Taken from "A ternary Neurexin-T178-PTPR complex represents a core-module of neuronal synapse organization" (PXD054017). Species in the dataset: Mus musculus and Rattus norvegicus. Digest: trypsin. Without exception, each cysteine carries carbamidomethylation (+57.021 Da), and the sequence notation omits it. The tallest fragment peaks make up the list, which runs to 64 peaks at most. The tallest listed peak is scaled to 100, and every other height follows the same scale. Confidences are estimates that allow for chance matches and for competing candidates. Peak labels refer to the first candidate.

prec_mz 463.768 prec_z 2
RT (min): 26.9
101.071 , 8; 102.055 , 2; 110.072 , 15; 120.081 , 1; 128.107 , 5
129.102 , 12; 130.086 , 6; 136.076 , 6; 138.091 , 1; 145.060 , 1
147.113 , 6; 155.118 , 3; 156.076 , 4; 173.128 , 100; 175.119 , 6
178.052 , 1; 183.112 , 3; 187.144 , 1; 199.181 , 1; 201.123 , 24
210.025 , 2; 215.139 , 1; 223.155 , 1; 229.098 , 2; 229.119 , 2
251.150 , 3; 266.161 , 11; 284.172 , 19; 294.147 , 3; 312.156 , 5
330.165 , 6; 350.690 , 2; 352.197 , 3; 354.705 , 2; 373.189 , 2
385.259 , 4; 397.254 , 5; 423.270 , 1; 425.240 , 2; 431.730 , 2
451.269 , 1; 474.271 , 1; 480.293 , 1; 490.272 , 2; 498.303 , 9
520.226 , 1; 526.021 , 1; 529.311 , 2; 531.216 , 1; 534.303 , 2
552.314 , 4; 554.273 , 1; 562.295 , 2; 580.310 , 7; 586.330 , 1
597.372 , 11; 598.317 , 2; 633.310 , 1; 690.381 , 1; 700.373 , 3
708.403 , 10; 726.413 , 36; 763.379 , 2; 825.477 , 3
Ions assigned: 147.113 is y1; 284.172 is y2; 397.254 is y3; 498.303 is y4; 597.372 is y5; 726.413 is y6; 825.477 is y7; 201.123 is b2; 330.165 is b3; 129.102 is y1-H2O; 130.086 is y1-NH3; 266.161 is y2-H2O; 480.293 is y4-H2O; 708.403 is y6-H2O; 354.705 is y6-H2O++; 183.112 is b2-H2O; 312.156 is b3-H2O; 173.128 is a2; 187.144 is internal TL-CO; 215.139 is internal TL; 223.155 is internal LH-CO; 229.119 is internal VE; 251.150 is internal LH; 352.197 is internal TLH; 451.269 is internal VTLH; 102.055 is imm. E; 110.072 is imm. H
First choice: TVEVTLHK 0.99
Molecular formula: C41H71N11O13; Intensity explained: 76%; Bonds covered: 7 of 7; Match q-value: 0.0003